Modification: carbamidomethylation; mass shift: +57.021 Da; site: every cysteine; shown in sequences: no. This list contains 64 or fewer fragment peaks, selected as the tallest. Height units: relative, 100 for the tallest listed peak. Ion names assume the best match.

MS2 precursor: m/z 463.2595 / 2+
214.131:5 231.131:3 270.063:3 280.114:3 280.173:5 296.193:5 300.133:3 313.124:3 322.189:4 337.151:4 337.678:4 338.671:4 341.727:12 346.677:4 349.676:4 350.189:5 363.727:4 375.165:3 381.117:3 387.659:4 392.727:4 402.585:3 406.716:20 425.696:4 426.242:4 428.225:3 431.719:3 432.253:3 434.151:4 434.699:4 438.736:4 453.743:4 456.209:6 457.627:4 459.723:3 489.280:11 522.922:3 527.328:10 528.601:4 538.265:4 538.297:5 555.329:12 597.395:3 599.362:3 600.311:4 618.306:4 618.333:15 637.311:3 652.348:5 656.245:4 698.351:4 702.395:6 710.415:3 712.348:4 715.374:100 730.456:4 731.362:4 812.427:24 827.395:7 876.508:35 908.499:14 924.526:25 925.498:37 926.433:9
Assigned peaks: {"489.280": "y4", "618.333": "y5 +E", "715.374": "y6 +P", "812.427": "y7 +P", "406.716": "y7++", "538.297": "b5", "600.311": "y5-H2O", "698.351": "y6-NH3", "349.676": "y6-NH3++"}
Shortlist:
#1 LPPETVNR - 0.99
PTMs: none | Monoisotopic mass: 924.5029 Da | Matched intensity: 36% | Cleavages seen: 5 of 7 | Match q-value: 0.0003 | Protein: DNA mismatch repair protein MutL (mutL, B8H173) | Location: 6-13 | Taxon: Caulobacter vibrioides | Order taken from the database: V6-R8

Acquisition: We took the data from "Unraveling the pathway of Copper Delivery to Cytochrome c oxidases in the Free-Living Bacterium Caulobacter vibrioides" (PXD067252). Species of origin: Caulobacter vibrioides NA1000. The sample: strain: NA1000; material: whole cells. The sample was digested using trypsin. Acquired on timsTOF Pro.